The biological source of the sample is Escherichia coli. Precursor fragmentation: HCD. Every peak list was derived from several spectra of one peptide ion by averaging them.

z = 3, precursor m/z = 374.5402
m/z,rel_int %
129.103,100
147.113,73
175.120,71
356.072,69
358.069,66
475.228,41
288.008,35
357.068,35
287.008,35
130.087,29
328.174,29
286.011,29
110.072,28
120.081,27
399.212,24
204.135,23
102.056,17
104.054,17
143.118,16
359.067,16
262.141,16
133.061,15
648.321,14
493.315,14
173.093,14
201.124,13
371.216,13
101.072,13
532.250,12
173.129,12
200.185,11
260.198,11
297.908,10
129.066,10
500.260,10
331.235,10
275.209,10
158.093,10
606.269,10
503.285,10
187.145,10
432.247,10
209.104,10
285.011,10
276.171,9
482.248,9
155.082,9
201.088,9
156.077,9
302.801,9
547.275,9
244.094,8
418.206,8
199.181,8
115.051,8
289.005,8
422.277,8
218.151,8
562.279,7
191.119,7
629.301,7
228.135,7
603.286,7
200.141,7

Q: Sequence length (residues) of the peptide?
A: Its length is 10 residues.

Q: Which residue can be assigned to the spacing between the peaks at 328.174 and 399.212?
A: Measured gap 71.038 versus residue mass 71.037: a match to alanine (A).

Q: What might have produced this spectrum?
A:
1. RNGATEAFKK (99%)

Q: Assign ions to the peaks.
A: 147.113 y1+ +K; 275.209 y2+ +K; 422.277 y3+ +F; 493.315 y4+ +A; 328.174 b3+ +RNG; 399.212 b4+ +A; 500.260 b5+ +T; 629.301 b6+ +E; 129.103 y1-H2O+; 130.087 y1-NH3+; 156.077 b3-NH3++; 482.248 b5-H2O+; 371.216 a4+; 102.056 immonium E; 120.081 immonium F

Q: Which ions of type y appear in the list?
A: y1, y2, y3 and y4.

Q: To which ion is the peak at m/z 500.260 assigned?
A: The peak at m/z 500.260 is b5+: the first 5 residues (RNGAT), charge 1+.